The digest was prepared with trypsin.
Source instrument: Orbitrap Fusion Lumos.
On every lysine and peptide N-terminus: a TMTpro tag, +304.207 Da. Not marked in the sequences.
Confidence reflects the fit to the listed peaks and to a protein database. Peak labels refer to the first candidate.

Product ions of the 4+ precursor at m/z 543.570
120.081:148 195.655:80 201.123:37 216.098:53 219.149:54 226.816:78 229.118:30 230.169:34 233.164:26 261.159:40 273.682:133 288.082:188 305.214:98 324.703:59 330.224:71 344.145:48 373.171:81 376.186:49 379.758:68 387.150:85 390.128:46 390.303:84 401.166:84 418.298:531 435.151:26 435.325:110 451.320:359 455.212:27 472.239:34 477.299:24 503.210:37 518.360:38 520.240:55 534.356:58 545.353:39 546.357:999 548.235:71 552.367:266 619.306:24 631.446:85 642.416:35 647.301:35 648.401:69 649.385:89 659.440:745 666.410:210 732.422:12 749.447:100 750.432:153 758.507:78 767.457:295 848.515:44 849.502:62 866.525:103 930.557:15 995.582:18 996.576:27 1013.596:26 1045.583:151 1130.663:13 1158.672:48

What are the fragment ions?
451.320 (y1) | 552.367 (y2) | 666.410 (y3) | 767.457 (y4) | 866.525 (y5) | 1013.596 (y6) | 418.298 (b1) | 546.357 (b2) | 659.440 (b3) | 758.507 (b4) | 930.557 (b6) | 1045.583 (b7) | 1158.672 (b8) | 534.356 (y2-H2O) | 648.401 (y3-H2O) | 649.385 (y3-NH3) | 324.703 (y3-H2O^2+) | 749.447 (y4-H2O) | 750.432 (y4-NH3) | 848.515 (y5-H2O) | 849.502 (y5-NH3) | 995.582 (y6-H2O) | 996.576 (y6-NH3) | 642.416 (b3-NH3) | 390.303 (a1) | 518.360 (a2) | 631.446 (a3) | 201.123 (int. VT) | 216.098 (int. TN) | 229.118 (int. DL) | 233.164 (int. LF-CO) | 261.159 (int. LF) | 288.082 (int. GDD) | 344.145 (int. DDL) | 376.186 (int. DLF) | 387.150 (int. VGDD) | 401.166 (int. GDDL) | 120.081 (imm F) | 305.214 (tag ion)

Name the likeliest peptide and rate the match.
IQLVGDDLFVTNTK (prob. 0.99)

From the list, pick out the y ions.
y1, y2, y3, y4, y5 and y6.

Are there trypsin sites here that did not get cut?
None present.